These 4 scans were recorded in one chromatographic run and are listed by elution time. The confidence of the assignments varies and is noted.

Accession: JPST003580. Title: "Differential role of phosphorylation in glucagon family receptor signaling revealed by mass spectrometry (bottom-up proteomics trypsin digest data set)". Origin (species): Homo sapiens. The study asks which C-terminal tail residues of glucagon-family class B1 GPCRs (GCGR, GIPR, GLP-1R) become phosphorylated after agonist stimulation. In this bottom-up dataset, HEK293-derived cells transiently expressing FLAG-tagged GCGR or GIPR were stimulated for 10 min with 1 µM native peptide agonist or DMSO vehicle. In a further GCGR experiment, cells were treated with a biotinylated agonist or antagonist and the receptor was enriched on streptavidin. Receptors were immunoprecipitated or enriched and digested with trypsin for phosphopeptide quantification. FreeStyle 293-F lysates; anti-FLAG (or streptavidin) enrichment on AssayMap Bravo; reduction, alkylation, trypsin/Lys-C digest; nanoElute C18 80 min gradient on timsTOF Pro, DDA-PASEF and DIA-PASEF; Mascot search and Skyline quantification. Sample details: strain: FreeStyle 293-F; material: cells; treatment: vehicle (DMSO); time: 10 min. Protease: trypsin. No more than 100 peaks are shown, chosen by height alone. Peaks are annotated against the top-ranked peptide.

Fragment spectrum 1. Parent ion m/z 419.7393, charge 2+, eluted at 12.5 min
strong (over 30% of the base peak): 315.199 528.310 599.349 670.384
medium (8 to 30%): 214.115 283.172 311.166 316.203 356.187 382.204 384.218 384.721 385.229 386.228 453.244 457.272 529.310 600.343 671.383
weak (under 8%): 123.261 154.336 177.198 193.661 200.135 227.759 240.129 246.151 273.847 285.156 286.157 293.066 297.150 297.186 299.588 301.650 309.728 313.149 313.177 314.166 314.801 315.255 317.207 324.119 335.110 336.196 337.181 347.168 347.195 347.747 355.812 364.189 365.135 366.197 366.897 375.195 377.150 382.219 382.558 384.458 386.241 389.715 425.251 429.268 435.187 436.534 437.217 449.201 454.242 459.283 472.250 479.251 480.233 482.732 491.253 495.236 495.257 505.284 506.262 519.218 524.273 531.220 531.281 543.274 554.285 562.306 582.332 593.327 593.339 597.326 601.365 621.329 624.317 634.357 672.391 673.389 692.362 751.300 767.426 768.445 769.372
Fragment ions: y3 (315.20), y4 (386.24), y5 (457.27), y6 (528.31), y7 (599.35), y8 (670.38), y9 (767.43), y9(2+) (384.22), b3 (240.13), b4 (311.17), b5 (382.20), b6 (453.24), b7 (524.27), b8 (621.33), b9 (692.36), y3-H2O (297.19), y7-NH3 (582.33), b5-H2O (364.19), b7-H2O (506.26), a4 (283.17), a8 (593.34), int. AAA (214.12), y3 iso1 (316.20), y3 iso2 (317.21), y6 iso1 (529.31), y8 iso1 (671.38), y8 iso2 (672.39), y8 iso3 (673.39)
First choice: APAAAAAPAK (confidence 99%)
Modifications: none | Intensity explained: 62% | Backbone bonds with an ion: 9 of 9 | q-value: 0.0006 | Termini: one end was not made by the enzyme

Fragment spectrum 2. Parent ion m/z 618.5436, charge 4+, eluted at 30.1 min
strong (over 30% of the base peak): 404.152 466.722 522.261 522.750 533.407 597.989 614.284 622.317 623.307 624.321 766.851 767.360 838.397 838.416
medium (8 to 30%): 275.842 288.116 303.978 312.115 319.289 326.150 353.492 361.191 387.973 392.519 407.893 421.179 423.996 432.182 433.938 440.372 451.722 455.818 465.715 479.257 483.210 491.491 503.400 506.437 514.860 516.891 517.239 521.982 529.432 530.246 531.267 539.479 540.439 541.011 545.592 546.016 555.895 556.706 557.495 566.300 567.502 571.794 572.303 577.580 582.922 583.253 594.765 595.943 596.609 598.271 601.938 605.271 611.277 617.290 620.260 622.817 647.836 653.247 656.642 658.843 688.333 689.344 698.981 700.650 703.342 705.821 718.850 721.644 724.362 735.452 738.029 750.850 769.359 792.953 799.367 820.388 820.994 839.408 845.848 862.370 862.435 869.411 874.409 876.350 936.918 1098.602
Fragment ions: y5 (623.31), y6 (724.36), y7 (838.40), y15(3+) (598.27), b4 (479.26), b8(2+) (465.72), b9(2+) (522.26), b10(2+) (571.79), b11(2+) (622.32), b13(2+) (766.85), b15(2+) (874.41), y7-H2O (820.39), y12-H2O(2+) (705.82), p-NH3(4+) (614.28), int. TGE (288.12), b11(2+) iso1 (622.82), b13(2+) iso1 (767.36)
First choice: VLHEAEGH(+57.02)IVTC(+57.02)ETNTGEVYR (confidence 50%); alternatively VLHEAE(+57.02)GHIVTC(+57.02)ETNTGEVYR (confidence 15%); alternatively VLH(+57.02)EAEGHIVTC(+57.02)ETNTGEVYR (confidence 5%)
Same sequence; the site is what is uncertain.

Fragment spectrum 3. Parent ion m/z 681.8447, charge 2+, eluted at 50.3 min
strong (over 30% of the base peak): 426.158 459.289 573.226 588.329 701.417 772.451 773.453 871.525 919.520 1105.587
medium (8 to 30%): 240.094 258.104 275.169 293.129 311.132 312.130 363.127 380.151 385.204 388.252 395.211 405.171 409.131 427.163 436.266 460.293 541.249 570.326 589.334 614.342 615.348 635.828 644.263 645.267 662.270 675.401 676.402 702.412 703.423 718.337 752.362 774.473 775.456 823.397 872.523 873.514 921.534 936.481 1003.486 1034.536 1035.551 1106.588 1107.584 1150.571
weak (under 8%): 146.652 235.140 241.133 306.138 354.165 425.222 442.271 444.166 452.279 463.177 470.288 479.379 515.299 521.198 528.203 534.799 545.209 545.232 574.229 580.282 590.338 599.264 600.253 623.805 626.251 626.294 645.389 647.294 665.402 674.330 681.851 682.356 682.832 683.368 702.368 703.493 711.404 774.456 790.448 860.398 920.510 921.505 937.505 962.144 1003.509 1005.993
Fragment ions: no assignments
First choice: not identified

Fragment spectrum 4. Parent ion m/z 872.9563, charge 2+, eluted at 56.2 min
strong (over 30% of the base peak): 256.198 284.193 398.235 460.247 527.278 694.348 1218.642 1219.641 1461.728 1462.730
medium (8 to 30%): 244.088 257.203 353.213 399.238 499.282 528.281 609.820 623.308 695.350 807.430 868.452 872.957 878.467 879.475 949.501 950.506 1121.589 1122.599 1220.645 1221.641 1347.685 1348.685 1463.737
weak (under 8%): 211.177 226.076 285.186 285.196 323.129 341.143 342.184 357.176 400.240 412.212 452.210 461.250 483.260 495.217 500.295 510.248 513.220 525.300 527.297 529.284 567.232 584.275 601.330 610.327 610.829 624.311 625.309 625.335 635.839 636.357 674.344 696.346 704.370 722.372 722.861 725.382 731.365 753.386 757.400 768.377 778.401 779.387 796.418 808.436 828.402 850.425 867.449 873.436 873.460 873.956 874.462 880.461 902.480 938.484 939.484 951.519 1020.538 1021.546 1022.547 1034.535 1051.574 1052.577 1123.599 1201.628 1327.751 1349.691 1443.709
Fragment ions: y4 (460.25), y5 (623.31), y6 (694.35), y7 (807.43), y8 (878.47), y9 (949.50), y10 (1020.54), y11 (1121.59), y12 (1218.64), y12(2+) (609.82), y13 (1347.69), y13(2+) (674.34), y14 (1461.73), y14(2+) (731.37), b2 (284.19), b3 (398.24), b4 (527.28), b6 (725.38), b7 (796.42), b8 (867.45), b9 (938.48), b10 (1051.57), y12-NH3 (1201.63), y14-H2O (1443.71), y14-H2O(2+) (722.37), y14-NH3(2+) (722.86), b4-NH3 (510.25), b7-H2O (778.40), b7-NH3 (779.39), b8-NH3 (850.43), b10-NH3 (1034.54), a2 (256.20), a4 (499.28), p(2+) (872.96), int. NEP (341.14), int. INE (357.18), int. PTAAAI (525.30), a2 iso1 (257.20), b2 iso1 (285.20), b3 iso1 (399.24), b3 iso2 (400.24), y4 iso1 (461.25), b4 iso1 (528.28), b4 iso2 (529.28), y5 iso1 (624.31), y5 iso2 (625.31), y6 iso1 (695.35), y7 iso1 (808.44), p(2+) iso1 (873.46), p(2+) iso2 (873.96), p(2+) iso3 (874.46), y8 iso1 (879.48), b9 iso1 (939.48), y9 iso1 (950.51), y10 iso1 (1021.55), y10 iso2 (1022.55), b10 iso1 (1052.58), y11 iso1 (1122.60), y11 iso2 (1123.60), y12 iso1 (1219.64), y12 iso2 (1220.65), y12 iso3 (1221.64), y13 iso1 (1348.69), y13 iso2 (1349.69), y14 iso1 (1462.73), y14 iso2 (1463.74)
First choice: (+57.02)-IINEPTAAAIAYGLDR (confidence 40%)